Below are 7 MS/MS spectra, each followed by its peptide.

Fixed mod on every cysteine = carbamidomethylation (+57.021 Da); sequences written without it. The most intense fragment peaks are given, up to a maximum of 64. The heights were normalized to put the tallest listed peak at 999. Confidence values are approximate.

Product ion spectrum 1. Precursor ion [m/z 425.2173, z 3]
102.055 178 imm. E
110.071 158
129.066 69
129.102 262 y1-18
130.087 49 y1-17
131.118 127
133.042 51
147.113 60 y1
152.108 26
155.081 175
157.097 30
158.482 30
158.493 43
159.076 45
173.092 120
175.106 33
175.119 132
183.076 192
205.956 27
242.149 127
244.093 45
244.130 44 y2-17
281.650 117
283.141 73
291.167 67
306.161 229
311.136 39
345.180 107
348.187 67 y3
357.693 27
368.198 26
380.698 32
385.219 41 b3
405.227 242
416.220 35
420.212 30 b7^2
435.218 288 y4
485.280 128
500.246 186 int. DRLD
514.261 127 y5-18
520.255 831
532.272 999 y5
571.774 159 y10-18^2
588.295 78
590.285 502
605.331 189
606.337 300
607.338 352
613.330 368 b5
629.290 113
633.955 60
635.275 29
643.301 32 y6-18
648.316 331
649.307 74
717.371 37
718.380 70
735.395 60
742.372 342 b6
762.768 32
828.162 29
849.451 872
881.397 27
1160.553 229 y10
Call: LDRLDEPSSNK
Certainty: 99%
Theoretical neutral mass: 1272.6310 Da; Precursor error: -0.7 ppm; Protein match: 2-oxoglutarate dehydrogenase E1 component (sucA, P0AFG5)

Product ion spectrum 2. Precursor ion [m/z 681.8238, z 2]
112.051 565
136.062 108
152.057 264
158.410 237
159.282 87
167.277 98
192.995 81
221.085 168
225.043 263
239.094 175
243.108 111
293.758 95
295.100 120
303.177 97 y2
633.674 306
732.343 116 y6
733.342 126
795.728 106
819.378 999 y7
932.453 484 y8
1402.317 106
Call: STNQLSGGEWQR
Certainty: 90%
Theoretical neutral mass: 1361.6324 Da; Precursor error: +0.5 ppm; Protein match: Vitamin B12 import ATP-binding protein BtuD (btuD, Q8X5W0)

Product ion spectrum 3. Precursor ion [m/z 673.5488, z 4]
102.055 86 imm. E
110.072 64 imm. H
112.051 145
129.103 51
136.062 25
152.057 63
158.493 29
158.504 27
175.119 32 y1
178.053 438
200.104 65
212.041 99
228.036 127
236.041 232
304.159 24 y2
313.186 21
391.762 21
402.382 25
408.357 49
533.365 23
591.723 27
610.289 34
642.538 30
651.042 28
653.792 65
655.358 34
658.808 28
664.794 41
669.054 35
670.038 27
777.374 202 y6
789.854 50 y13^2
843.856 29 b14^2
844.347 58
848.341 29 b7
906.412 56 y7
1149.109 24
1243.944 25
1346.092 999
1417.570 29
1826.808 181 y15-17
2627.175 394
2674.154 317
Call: M[+15.9949]DNDKIDQHSDEIEVESEEKER
Certainty: 90%
Theoretical neutral mass: 2690.1613 Da; Precursor error: +1.8 ppm; Protein match: Inner membrane protein YfdC (yfdC, P37327)

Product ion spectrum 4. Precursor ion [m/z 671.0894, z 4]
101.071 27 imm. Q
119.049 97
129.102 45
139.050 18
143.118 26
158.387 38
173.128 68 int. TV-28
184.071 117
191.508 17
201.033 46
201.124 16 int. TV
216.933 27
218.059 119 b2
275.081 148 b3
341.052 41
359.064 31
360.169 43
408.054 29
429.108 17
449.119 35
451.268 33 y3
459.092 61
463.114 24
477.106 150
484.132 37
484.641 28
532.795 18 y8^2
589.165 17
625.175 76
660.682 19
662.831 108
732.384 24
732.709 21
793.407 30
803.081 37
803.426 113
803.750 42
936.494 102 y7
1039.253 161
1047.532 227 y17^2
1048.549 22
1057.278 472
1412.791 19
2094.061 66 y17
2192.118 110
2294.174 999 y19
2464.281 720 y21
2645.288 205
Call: GCGITVDQAERLTTDKGEWLLYR
Certainty: 90%
Theoretical neutral mass: 2680.3279 Da; Precursor error: +0.2 ppm; Protein match: Glycine--tRNA ligase beta subunit (glyS, P67031)

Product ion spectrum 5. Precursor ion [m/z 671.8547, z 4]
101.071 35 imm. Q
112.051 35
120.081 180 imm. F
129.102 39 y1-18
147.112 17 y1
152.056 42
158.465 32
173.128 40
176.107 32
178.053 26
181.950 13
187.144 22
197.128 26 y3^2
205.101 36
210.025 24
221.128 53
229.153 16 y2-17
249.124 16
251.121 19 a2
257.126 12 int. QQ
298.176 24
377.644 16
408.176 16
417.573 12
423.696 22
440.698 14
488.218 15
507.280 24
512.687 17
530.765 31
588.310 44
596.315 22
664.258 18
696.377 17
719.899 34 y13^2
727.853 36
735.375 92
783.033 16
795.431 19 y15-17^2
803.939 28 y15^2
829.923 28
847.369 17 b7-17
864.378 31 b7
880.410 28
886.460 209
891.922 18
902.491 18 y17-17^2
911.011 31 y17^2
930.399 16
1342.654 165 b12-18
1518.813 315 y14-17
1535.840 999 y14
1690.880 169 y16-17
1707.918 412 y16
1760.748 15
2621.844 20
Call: MFQQEVTITAPNGLHTRPAAQFVK
Certainty: 90%
Theoretical neutral mass: 2683.3904 Da; Precursor error: -0.3 ppm; Protein match: Phosphocarrier protein HPr (ptsH, P0AA06)

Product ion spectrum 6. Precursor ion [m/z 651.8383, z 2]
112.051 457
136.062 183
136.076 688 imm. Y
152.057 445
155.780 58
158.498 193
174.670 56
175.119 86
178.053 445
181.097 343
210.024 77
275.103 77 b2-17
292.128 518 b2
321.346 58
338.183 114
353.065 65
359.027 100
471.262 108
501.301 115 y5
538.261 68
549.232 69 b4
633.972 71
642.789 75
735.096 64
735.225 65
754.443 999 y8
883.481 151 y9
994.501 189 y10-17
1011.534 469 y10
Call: YQQEPGVSGPLK
Certainty: 90%
Theoretical neutral mass: 1301.6616 Da; Precursor error: +0.4 ppm; Protein match: Glucose-1-phosphatase (agp, P19926)

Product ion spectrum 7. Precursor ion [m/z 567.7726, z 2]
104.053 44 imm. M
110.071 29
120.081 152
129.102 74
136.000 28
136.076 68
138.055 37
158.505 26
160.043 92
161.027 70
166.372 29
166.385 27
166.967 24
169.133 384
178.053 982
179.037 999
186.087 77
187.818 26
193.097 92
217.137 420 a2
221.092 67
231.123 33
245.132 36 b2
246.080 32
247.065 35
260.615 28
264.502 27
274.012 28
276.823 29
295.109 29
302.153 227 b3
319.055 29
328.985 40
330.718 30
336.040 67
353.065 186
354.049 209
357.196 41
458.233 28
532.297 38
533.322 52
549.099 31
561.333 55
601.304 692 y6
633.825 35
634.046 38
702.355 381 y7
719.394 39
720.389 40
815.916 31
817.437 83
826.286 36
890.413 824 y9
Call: LMGMTPTGNGR
Certainty: 90%
Theoretical neutral mass: 1133.5321 Da; Precursor error: -1.3 ppm; Protein match: Metalloprotease TldD (tldD, P0AGG8)

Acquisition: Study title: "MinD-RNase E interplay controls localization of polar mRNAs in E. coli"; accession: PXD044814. The sample originates from Escherichia coli. The peptides result from digestion with trypsin. Instrument of acquisition: Q Exactive Plus. Processing: isotope clusters collapsed and converted to charge 1; other peaks left as measured.